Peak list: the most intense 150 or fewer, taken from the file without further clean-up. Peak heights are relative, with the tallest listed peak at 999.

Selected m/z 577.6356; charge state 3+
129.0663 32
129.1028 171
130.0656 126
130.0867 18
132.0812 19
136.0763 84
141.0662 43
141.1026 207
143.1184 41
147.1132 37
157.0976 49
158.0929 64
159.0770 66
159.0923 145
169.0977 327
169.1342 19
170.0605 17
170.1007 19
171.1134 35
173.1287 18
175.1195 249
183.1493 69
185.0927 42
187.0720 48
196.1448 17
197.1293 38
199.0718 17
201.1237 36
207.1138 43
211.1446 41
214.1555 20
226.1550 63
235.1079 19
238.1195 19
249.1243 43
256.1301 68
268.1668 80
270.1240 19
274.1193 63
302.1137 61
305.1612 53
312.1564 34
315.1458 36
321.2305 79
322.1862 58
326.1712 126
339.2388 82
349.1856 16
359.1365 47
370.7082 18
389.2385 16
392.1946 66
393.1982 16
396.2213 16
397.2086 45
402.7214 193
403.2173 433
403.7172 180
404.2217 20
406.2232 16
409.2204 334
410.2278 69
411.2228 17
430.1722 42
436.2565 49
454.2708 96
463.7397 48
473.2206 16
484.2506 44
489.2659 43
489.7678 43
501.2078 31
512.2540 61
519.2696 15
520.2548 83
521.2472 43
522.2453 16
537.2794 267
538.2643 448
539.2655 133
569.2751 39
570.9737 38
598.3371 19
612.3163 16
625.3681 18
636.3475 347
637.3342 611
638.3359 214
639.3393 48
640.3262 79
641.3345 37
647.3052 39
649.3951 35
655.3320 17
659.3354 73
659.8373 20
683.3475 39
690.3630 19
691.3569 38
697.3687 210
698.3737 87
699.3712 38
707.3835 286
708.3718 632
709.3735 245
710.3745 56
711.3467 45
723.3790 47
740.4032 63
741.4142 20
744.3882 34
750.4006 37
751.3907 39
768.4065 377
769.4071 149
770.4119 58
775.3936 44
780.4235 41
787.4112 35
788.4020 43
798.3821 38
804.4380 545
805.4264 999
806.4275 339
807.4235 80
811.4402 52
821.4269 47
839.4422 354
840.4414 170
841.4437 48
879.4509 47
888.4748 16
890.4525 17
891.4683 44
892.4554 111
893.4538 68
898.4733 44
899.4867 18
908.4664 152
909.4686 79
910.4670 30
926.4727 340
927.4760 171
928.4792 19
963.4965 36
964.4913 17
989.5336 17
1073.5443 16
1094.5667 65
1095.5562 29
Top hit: KPIDWGAASPAVQ(+0.98)SFR
How sure: 0.98
Modified residues: deamidation on Q13
Elemental formula: C79H119N21O23
Precursor mass error: +3.6 ppm
Intensity explained: 75%
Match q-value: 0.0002
Protein match: Gamma-crystallin S (CRYGS, P22914)
Residues: 159-174
Neutral mass: 1729.885 Da
Ions assigned: 129.0663 is internal-GA; 141.0662 is internal-AS-H2O; 141.1026 is internal-PA-CO; 143.1184 is internal-AV-CO; 157.0976 is internal-SP-CO; 158.0929 is y1-NH3; 159.0770 is internal-AS; 159.0923 is Imm-W; 169.0977 is internal-PA; 170.1007 is internal-PA isotope; 171.1134 is internal-AV; 175.1195 is y1; 183.1493 is internal-PI-CO; 185.0927 is internal-SP; 207.1138 is internal-SF-CO; 211.1446 is internal-PI; 226.1550 is b2; 235.1079 is internal-SF; 238.1195 is internal-ASP-H2O; 256.1301 is internal-ASP; 268.1668 is internal-PAV; 274.1193 is internal-DW-CO; 302.1137 is internal-DW; 305.1612 is y2-NH3; 315.1458 is internal-WGA; 321.2305 is b3-H2O; 322.1862 is y2; 326.1712 is internal-PID; 339.2388 is b3; 349.1856 is b6++; 359.1365 is internal-DWG; 392.1946 is y3-NH3; 393.1982 is y3-NH3 isotope; 397.2086 is internal-PAVQ(+0.98); 403.2173 is y7++; 403.7172 is y7++ isotope; 404.2217 is y7++ 2nd isotope; 409.2204 is y3; 410.2278 is y3 isotope; 411.2228 is b8-H2O++; 430.1722 is internal-DWGA; 436.2565 is b4-H2O; 454.2708 is b4; 463.7397 is b9++; 512.2540 is internal-PIDW; 520.2548 is y4-H2O; 537.2794 is y11-H2O++; 538.2643 is y4; 539.2655 is y4 isotope; 569.2751 is internal-PIDWG; 637.3342 is y5; 638.3359 is y5 isotope; 639.3393 is y5 2nd isotope; 690.3630 is y6-H2O; 697.3687 is b6; 698.3737 is b6 isotope; 699.3712 is b6 2nd isotope; 708.3718 is y6; 709.3735 is y6 isotope; 710.3745 is y6 2nd isotope; 750.4006 is b7-H2O; 751.3907 is b7-NH3; 768.4065 is b7; 769.4071 is b7 isotope; 770.4119 is b7 2nd isotope; 787.4112 is y7-H2O; 788.4020 is y7-NH3; 805.4264 is y7; 806.4275 is y7 isotope; 807.4235 is y7 2nd isotope; 821.4269 is b8-H2O; 839.4422 is b8; 840.4414 is b8 isotope; 841.4437 is b8 2nd isotope; 892.4554 is y8; 893.4538 is y8 isotope; 908.4664 is b9-H2O; 909.4686 is b9-H2O isotope; 910.4670 is b9-H2O 2nd isotope; 926.4727 is b9; 927.4760 is b9 isotope; 928.4792 is b9 2nd isotope; 963.4965 is y9; 964.4913 is y9 isotope; 1073.5443 is y11-H2O; 1094.5667 is b11

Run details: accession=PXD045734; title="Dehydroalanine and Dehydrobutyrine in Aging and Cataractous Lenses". The sample was sourced from Homo sapiens. Conditions of this sample: material: lens fiber cells; extract: urea-insoluble fraction; lens region: inner nucleus. Proteins were cut into peptides with trypsin. The measurements used Q Exactive as the mass spectrometer and HCD for fragmentation.